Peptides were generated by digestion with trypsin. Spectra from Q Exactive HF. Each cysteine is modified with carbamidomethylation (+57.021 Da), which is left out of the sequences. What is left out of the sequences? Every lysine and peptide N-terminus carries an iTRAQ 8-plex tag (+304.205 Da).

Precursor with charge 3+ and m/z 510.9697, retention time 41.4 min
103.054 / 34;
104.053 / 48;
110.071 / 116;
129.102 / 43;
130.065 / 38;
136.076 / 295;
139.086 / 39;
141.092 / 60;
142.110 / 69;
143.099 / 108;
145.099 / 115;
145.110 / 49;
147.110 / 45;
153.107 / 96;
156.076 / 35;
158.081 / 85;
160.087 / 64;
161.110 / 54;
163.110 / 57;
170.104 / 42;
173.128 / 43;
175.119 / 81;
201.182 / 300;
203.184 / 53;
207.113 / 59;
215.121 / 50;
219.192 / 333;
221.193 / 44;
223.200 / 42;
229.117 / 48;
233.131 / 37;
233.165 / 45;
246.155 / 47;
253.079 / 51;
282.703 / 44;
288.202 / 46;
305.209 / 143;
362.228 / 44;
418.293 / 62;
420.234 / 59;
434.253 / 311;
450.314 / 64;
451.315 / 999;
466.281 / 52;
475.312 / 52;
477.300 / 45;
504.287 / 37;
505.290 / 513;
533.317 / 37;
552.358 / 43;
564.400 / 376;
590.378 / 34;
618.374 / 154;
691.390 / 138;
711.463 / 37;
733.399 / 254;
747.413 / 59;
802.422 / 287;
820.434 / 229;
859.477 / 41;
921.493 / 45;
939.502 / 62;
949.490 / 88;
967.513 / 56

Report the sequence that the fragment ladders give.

The precursor sits at m/z 510.9697 with charge 3+, so the neutral mass is 1529.887 Da.

Beginning at water plus a proton (19.018), read the y ions from the C-terminus:
y1 451.315: +432.297 = K(+304.21)
y2 564.400: +113.085 = L/I
y3 711.463: +147.063 = F
MH+ exceeds the last y ion by 819.43, corresponding to an unassigned stretch

b series, read from the N-terminus, starting from a proton (1.007):
b1 434.253: +433.246 = E with the terminal +304.21
b2 505.290: +71.037 = A
b3 618.374: +113.084 = L/I
b4 733.399: +115.025 = D
b5 820.434: +87.035 = S
Gap between the last b ion and the whole peptide (MH+, less water): 692.45 = an unassigned stretch

The match is EAIDSFIK (calculated mass 1529.891 Da). The steps do not tell L from I, so the letters chosen there are not shown by the ladders.

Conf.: 99%
Interpreted peaks: y1 (451.315); y2 (564.400); y2^2+ (282.703); y3 (711.463); b1 (434.253); b2 (505.290); b3 (618.374); b4 (733.399); b5 (820.434); b5-H2O (802.422); b6-H2O (949.490); a2 (477.300); a3 (590.378); int(ID) (229.117); whole tag (305.209)